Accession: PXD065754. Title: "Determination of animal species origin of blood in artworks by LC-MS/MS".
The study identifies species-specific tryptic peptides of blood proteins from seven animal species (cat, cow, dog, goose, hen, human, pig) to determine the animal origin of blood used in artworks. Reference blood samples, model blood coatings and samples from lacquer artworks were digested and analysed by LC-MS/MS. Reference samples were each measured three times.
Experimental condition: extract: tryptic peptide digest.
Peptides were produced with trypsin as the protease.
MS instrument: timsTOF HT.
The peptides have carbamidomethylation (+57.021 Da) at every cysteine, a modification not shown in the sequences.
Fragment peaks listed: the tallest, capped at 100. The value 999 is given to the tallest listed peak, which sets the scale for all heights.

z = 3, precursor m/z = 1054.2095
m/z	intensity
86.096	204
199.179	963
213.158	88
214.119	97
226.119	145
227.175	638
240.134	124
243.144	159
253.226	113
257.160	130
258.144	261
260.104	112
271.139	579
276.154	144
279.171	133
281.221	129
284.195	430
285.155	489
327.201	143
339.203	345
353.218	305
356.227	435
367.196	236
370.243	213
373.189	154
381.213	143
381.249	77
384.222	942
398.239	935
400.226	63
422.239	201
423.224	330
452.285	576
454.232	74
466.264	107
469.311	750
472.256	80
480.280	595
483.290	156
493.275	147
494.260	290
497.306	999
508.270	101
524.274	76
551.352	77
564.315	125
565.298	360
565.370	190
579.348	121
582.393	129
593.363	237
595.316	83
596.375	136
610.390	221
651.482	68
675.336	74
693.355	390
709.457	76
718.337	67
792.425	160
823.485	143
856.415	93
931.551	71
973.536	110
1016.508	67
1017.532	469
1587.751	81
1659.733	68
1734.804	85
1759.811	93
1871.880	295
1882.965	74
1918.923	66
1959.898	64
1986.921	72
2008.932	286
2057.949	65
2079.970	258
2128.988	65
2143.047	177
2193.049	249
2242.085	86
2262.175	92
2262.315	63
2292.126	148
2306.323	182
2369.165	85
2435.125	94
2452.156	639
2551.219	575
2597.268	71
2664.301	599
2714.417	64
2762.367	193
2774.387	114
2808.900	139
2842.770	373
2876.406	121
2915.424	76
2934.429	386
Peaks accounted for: 497.306 b5+ | 199.179 a2+ | 384.222 internal LGNV | 398.239 b4+ | 469.311 a5+ | 2452.156 y21+ | 227.175 b2+ | 2664.301 y23+ | 480.280 b5-NH3+ | 271.139 internal GNV | 2551.219 y22+ | 285.155 internal LGN | 1017.532 y9+ | 284.195 b3+ | 693.355 y6+ | 2934.429 y26+ | 565.298 y5+ | 423.224 y3+ | 1871.880 y16+ | 494.260 y4+ | 2008.932 y17+ | 258.144 y2-H2O+ | 2079.970 y18+ | 2193.049 y19+ | 593.363 b6-NH3+ | 610.390 b6+ | 370.243 a4+ | 86.096 imm L/I | 792.425 y7+ | 373.189 internal LVC | 2292.126 y20+ | 226.119 internal PQ | 276.154 y2+ | 381.213 b4-NH3+ | 327.201 internal NVL | 582.393 a6+ | 260.104 internal VC | 214.119 internal NV | 2435.125 y21-NH3+ | 213.158 internal VL | 2369.165 b21+ | 1734.804 y15+ | 595.316 internal PQVQAA | 1587.751 y14+ | 472.256 internal VLVC | 709.457 b7+ | 1882.965 b17+ | 1016.508 y27+++
Best match: LLGNVLVCVLAHHFGHDFNPQVQAAFQ[Deamidated]K (70%) or LLGNVLVCVLAHHFGHDFNPQVQ[Deamidated]AAFQK (25%)